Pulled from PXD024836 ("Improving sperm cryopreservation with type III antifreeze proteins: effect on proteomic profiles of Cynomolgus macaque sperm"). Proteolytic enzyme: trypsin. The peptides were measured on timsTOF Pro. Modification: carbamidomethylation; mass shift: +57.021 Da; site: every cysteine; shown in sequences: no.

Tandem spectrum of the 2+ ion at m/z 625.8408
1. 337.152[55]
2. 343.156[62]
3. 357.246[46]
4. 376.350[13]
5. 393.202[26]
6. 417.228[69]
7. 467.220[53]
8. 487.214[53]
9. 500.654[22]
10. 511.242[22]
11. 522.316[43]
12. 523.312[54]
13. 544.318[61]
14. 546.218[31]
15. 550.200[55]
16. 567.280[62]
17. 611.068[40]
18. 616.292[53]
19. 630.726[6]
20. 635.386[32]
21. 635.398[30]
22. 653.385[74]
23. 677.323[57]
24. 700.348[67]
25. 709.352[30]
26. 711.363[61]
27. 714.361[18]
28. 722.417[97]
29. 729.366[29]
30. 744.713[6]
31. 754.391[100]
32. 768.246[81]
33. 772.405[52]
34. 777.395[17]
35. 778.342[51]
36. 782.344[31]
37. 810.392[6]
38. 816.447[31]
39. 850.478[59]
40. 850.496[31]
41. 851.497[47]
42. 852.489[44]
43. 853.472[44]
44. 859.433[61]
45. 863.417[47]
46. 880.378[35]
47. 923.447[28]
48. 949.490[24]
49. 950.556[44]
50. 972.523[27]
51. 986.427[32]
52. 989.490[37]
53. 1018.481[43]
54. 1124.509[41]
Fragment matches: y4 (522.316), y5 (635.398), y6 (722.417), y7 (850.496), b6 (616.292), b7 (729.366), y7-NH3(2+) (417.228), b5-H2O (511.242), b7-H2O (711.363)
Leading candidate: SVDVQSILPHR, probability 45%
Measured neutral mass: 1249.667 Da